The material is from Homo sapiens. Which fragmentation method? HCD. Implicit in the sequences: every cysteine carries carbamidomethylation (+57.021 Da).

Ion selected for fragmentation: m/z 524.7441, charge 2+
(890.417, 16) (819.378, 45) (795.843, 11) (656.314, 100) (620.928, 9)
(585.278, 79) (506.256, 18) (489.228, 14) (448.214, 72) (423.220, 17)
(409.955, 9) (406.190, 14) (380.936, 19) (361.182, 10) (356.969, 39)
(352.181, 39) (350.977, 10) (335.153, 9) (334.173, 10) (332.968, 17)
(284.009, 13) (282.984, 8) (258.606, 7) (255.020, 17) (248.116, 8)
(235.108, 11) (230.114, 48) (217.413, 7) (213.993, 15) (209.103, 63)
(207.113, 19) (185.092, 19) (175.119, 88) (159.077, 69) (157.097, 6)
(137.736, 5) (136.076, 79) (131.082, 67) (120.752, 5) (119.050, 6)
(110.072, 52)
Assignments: y1 (175.119); y3 (361.182); y4 (448.214); y5 (585.278); y6 (656.314); y7 (819.378); y8 (890.417); b2 (159.077); b3 (230.114); a2 (131.082); internal AY-28 (207.113); internal AH (209.103); internal AY (235.108); imm. H (110.072); imm. Y (136.076)
First choice: SAAYAHSADR [secure, 99%]
Modified residues: none; Precursor mass error: +0.3 ppm; Backbone bonds with an ion: 7 of 9; Organism: Homo sapiens; Measured neutral mass: 1047.474 Da